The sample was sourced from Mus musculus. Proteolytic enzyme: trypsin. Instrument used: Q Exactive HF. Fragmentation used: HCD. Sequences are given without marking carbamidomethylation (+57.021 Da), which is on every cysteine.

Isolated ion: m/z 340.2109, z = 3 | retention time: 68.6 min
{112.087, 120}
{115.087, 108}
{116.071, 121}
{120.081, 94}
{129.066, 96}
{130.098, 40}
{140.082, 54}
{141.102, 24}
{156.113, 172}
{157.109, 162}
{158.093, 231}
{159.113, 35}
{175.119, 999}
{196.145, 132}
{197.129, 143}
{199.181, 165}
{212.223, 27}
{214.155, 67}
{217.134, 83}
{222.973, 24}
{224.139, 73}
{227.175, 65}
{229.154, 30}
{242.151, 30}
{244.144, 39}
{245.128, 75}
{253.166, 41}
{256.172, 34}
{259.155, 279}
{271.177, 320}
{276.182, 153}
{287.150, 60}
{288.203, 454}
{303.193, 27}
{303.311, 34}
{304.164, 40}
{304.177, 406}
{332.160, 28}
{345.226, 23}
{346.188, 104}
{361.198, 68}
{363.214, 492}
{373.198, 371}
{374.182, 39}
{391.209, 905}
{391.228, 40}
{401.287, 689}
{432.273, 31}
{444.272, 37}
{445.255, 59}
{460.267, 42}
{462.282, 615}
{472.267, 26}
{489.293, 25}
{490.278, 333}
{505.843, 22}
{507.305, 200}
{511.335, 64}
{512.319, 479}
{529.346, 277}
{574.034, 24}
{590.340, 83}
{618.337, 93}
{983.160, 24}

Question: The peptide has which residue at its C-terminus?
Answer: The residue is arginine (R).

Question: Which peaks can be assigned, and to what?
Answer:
175.12,y1
288.20,y2
401.29,y3
529.35,y4
304.18,b2
391.21,b3
490.28,b4
618.34,b5
157.11,y1-H2O
158.09,y1-NH3
271.18,y2-NH3
511.34,y4-H2O
512.32,y4-NH3
287.15,b2-NH3
373.20,b3-H2O
374.18,b3-NH3
472.27,b4-H2O
276.18,a2
363.21,a3
462.28,a4
590.34,a5
199.18,int IL-CO
214.16,int QI-CO
227.18,int IL
242.15,int QI
112.09,imm R-NH3
120.08,imm F

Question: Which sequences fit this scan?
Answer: RFSVQILR, probability 99%

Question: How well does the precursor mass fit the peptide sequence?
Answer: We calculate m/z 340.2101, so the error is +2.5 ppm.

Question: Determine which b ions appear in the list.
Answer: b2, b3, b4 and b5.

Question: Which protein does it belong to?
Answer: Cytochrome P450 2F2 (Cyp2f2, P33267), residues 126 to 133.